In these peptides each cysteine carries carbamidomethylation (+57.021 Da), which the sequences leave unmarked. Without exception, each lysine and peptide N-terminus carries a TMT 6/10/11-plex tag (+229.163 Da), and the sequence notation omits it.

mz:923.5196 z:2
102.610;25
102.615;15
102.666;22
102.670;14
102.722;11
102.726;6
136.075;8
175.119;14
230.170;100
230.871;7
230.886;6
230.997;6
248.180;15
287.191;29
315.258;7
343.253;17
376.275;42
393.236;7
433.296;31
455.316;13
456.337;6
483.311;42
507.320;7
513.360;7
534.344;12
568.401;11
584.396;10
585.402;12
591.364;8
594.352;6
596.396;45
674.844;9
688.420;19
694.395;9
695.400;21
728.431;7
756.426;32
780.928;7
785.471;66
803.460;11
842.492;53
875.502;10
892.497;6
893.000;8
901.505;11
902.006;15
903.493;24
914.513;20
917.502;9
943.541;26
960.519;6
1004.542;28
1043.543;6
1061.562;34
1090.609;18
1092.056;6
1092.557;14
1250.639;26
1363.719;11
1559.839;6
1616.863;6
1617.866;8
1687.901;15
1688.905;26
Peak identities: 376.275 y(1) +K; 433.296 y(2) +G; 534.344 y(3) +T; 591.364 y(4) +G; 688.420 y(5) +P; 785.471 y(6) +P; 842.492 y(7) +G; 943.541 y(8) +T; 1090.609 y(9) +F; 1250.639 y(10) +C; 1363.719 y(11) +L; 1559.839 y(13) +PV; 287.191 b(1) +G; 483.311 b(3) +PV; 596.396 b(4) +L; 756.426 b(5) +C; 903.493 b(6) +F; 1004.542 b(7) +T; 1061.562 b(8) +G; 1043.543 b(8)-H2O; 455.316 a(3); 568.401 a(4); 728.431 a(5); 875.502 a(6); 914.513 prec-H2O++; 230.170 tag ion
Candidate peptides: {"GPVLCFTGPPGTGK": 0.99}
Molecular formula: C78[13C]8H138N18[15N]2O22S
Monoisotopic mass: 1845.0224 Da
Error: +1.2 ppm
Backbone bonds with an ion: 12 of 13
Order not shown by the fragments: P2-V3

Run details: Material from Oceanidesulfovibrio marinus was analysed. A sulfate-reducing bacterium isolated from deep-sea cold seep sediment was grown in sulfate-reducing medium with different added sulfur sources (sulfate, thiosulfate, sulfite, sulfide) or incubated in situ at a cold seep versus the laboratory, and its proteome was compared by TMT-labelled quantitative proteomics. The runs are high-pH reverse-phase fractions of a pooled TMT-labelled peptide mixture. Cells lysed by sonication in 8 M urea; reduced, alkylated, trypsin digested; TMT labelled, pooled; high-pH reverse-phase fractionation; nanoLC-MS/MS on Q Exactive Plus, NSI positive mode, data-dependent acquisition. Sample details: run type: fraction series; strain: CS1; material: cells. Cleaved with trypsin. Spectra from Q Exactive Plus, fragmentation method HCD.